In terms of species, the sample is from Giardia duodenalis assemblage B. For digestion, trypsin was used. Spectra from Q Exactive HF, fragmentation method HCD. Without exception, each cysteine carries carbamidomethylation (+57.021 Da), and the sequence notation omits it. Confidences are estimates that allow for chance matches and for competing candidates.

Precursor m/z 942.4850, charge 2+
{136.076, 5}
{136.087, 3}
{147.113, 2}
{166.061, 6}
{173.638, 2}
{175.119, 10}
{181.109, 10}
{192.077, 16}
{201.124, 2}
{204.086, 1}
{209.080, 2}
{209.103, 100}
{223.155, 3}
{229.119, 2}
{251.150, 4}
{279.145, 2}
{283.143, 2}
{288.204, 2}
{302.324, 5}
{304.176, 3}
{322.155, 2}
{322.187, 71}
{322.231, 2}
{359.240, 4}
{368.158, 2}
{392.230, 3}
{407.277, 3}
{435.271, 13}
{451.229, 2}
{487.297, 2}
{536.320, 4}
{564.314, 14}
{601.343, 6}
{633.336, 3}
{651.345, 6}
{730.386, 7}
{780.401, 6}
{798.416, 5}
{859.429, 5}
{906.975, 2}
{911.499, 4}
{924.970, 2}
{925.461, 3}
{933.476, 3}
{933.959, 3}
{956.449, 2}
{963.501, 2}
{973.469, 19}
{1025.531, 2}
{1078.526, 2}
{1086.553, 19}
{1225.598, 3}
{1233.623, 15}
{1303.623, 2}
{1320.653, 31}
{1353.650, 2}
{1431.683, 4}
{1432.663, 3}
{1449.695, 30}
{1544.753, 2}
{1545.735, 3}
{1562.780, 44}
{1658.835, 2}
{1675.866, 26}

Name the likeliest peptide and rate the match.
AHILESFLNEENQALR
Posterior probability: 99%

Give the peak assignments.
175.119 = y1+, 181.109 = a2+, 209.103 = b2+, 223.155 = int(HI-CO), 251.150 = int(HI), 288.204 = y2+, 304.176 = b3-H2O+, 322.187 = b3+, 359.240 = y3+, 407.277 = a4+, 435.271 = b4+, 487.297 = y4+, 536.320 = a5+, 564.314 = b5+, 601.343 = y5+, 633.336 = b6-H2O+, 651.345 = b6+, 730.386 = y6+, 780.401 = b7-H2O+, 798.416 = b7+, 859.429 = y7+, 911.499 = b8+, 933.476 = parent-H2O++, 956.449 = y8-NH3+, 973.469 = y8+, 1086.553 = y9+, 1233.623 = y10+, 1303.623 = y11-NH3+, 1320.653 = y11+, 1431.683 = y12-H2O+, 1432.663 = y12-NH3+, 1449.695 = y12+, 1562.780 = y13+, 1658.835 = y14-NH3+, 1675.866 = y14+

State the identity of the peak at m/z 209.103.
m/z 209.103 represents b2+, namely the first 2 residues (AH), charge 1+.

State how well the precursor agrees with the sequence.
The m/z should be 942.4841 in theory, so the error is +0.9 ppm.

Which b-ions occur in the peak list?
b2, b3, b4, b5, b6, b7 and b8.

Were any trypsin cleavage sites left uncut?
Missed sites: 0.